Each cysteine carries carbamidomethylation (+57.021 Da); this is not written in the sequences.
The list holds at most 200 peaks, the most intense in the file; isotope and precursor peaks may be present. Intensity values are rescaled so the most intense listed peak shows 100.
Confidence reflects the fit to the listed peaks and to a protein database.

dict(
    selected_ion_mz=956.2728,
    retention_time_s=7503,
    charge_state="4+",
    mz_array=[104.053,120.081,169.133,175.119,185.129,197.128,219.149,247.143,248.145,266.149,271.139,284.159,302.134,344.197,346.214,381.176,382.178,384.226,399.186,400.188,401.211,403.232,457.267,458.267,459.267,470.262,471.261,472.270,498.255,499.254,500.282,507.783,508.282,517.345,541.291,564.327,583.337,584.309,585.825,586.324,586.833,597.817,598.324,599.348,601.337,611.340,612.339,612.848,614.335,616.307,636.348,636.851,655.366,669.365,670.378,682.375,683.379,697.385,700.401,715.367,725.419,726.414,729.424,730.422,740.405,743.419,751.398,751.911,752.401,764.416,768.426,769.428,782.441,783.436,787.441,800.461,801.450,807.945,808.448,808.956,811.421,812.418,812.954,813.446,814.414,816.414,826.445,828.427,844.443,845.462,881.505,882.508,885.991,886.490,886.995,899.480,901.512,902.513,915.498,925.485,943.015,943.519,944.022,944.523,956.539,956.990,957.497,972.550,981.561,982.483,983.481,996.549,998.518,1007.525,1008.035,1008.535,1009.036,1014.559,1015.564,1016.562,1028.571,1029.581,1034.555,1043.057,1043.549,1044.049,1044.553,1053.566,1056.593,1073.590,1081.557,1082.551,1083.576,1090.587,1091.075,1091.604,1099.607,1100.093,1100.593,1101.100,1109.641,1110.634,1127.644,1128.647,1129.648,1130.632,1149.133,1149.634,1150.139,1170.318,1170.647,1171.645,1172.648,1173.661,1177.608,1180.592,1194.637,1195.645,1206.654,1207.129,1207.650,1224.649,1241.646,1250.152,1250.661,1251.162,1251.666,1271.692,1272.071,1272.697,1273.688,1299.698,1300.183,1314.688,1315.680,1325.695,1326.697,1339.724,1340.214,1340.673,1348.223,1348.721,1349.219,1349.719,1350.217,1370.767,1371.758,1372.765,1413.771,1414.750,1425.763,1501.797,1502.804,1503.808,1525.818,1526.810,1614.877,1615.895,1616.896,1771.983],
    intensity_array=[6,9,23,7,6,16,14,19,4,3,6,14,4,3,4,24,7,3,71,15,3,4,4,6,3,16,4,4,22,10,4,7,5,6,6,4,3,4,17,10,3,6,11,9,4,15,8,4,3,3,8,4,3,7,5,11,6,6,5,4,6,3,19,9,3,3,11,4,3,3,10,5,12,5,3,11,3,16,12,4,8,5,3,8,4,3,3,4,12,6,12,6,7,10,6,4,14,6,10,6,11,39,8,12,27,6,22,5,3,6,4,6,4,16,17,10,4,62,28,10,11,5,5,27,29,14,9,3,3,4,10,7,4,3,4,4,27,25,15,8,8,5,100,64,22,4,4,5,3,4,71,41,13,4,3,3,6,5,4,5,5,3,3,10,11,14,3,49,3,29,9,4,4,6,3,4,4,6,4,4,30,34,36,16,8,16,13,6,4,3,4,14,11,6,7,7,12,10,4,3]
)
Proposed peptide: FVVGPVTSGVAIPVSDVLAENGVLMVTPTATAPDLTKR
Chance of being right: 99%
Modified residues: none | Calculated mass: 3821.0649 Da | Explained intensity: 69% | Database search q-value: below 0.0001 | Neutral mass: 3821.062 Da
Assigned peaks:
- M immonium, 104.053
- F immonium, 120.081
- internal PV-CO, 169.133
- y1+, 175.119
- internal AI, 185.129
- internal PV, 197.128
- a2+, 219.149
- b2+, 247.143
- b2+ M+1, 248.145
- internal PVS-H2O, 266.149
- internal NGV, 271.139
- internal PVS, 284.159
- internal VSD, 302.134
- internal VLM, 344.197
- b3+, 346.214
- internal NGVL, 384.226
- internal PVSD, 399.186
- internal PVSD M+1, 400.188
- b4+, 403.232
- internal PVSDV, 498.255
- internal PVSDV M+1, 499.254
- b5+, 500.282
- y4+, 517.345
- y11++, 585.825
- y11++ M+1, 586.324
- b6+, 599.348
- internal PVSDVL, 611.340
- internal PVSDVL M+1, 612.339
- y12++, 636.348
- y12++ M+1, 636.851
- b7+, 700.401
- y6+, 729.424
- y6+ M+1, 730.422
- y14++, 751.398
- y7-H2O+, 782.441
- b8+, 787.441
- y7+, 800.461
- y15++, 807.945
- y15++ M+1, 808.448
- y15++ M+2, 808.956
- b9-H2O+, 826.445
- b9+, 844.443
- y17++, 885.991
- y17++ M+1, 886.490
- y17++ M+2, 886.995
- y8+, 901.512
- y8+ M+1, 902.513
- y18++, 943.015
- b10+, 943.519
- b10+ M+1, 944.523
- y9+, 972.550
- b11-H2O+, 996.549
- y19-H2O++, 998.518
- y19++, 1007.525
- y19++ M+1, 1008.035
- y19++ M+2, 1008.535
- y19++ M+3, 1009.036
- b11+, 1014.559
- b11+ M+1, 1015.564
- b11+ M+2, 1016.562
- y20-NH3++, 1034.555
- y20++, 1043.057
- y10+, 1073.590
- y21-H2O++, 1090.587
- y21-NH3++, 1091.075
- y21++, 1099.607
- b12-H2O+, 1109.641
- b12+, 1127.644
- b12+ M+1, 1128.647
- b12+ M+2, 1129.648
- y22++, 1149.133
- y22++ M+1, 1149.634
- y22++ M+2, 1150.139
- y11+, 1170.647
- y11+ M+1, 1171.645
- y11+ M+2, 1172.648
- y11+ M+3, 1173.661
- y23++, 1206.654
- y24-NH3++, 1241.646
- y24++, 1250.152
- y24++ M+1, 1250.661
- y24++ M+2, 1251.162
- y24++ M+3, 1251.666
- y12+, 1271.692
- y12+ M+1, 1272.697
- y25++, 1299.698
- y26-NH3++, 1339.724
- y26-NH3++ M+1, 1340.214
- y26++, 1348.223
- y26++ M+1, 1348.721
- y26++ M+2, 1349.219
- y26++ M+3, 1349.719
- y13+, 1370.767
- y14+, 1501.797
- y14+ M+1, 1502.804
- y14+ M+2, 1503.808
- b16+, 1525.818
- b16+ M+1, 1526.810
- y15+, 1614.877

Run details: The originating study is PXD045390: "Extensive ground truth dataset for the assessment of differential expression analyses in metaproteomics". Proteolysis: trypsin. MS instrument: Orbitrap Exploris 480 | fragmentation: HCD.